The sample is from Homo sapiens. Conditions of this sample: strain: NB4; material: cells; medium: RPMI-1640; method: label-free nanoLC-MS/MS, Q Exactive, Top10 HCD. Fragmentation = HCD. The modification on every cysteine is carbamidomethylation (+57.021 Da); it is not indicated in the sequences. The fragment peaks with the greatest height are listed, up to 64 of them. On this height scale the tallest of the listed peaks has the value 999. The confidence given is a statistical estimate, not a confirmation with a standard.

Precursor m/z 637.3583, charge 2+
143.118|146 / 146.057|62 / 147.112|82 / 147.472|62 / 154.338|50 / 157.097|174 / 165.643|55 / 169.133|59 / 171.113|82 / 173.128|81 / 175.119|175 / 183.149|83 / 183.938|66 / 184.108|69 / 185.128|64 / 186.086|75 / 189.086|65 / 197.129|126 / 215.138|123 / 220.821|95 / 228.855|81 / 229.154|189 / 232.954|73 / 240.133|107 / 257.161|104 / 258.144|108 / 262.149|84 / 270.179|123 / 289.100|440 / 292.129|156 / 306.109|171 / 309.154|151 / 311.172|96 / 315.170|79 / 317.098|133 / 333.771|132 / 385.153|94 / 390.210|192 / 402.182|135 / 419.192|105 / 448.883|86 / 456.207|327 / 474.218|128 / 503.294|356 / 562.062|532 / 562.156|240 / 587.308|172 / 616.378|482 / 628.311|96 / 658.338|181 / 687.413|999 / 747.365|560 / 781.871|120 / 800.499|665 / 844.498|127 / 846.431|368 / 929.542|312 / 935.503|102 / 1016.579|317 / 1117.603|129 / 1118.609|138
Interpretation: [Carbamyl]-LTSEIALLQSR - 0.99
Modified residues: carbamylation on the N-terminus; Molecular formula: C54H96N16O19; Intensity explained: 45%; Bonds covered: 10 of 10; Protein's organism: Homo sapiens; Precursor neutral mass: 1272.702 Da
Ions assigned:
143.118|146 <unassigned> / 146.057|62 <unassigned> / 147.112|82 <unassigned> / 147.472|62 <unassigned> / 154.338|50 <unassigned> / 157.097|174 <b1> / 165.643|55 <unassigned> / 169.133|59 <unassigned> / 171.113|82 <unassigned> / 173.128|81 <unassigned> / 175.119|175 <y1> / 183.149|83 <unassigned> / 183.938|66 <unassigned> / 184.108|69 <unassigned> / 185.128|64 <internal IA> / 186.086|75 <unassigned> / 189.086|65 <internal TS> / 197.129|126 <unassigned> / 215.138|123 <unassigned> / 220.821|95 <unassigned> / 228.855|81 <unassigned> / 229.154|189 <unassigned> / 232.954|73 <unassigned> / 240.133|107 <b2-18> / 257.161|104 <unassigned> / 258.144|108 <b2> / 262.149|84 <y2> / 270.179|123 <unassigned> / 289.100|440 <unassigned> / 292.129|156 <unassigned> / 306.109|171 <unassigned> / 309.154|151 <unassigned> / 311.172|96 <unassigned> / 315.170|79 <unassigned> / 317.098|133 <unassigned> / 333.771|132 <unassigned> / 385.153|94 <unassigned> / 390.210|192 <y3> / 402.182|135 <unassigned> / 419.192|105 <unassigned> / 448.883|86 <unassigned> / 456.207|327 <b4-18> / 474.218|128 <b4> / 503.294|356 <y4> / 562.062|532 <unassigned> / 562.156|240 <unassigned> / 587.308|172 <b5> / 616.378|482 <y5> / 628.311|96 <unassigned> / 658.338|181 <b6> / 687.413|999 <y6> / 747.365|560 <unassigned> / 781.871|120 <unassigned> / 800.499|665 <y7> / 844.498|127 <unassigned> / 846.431|368 <unassigned> / 929.542|312 <y8> / 935.503|102 <unassigned> / 1016.579|317 <y9> / 1117.603|129 <unassigned> / 1118.609|138 <unassigned>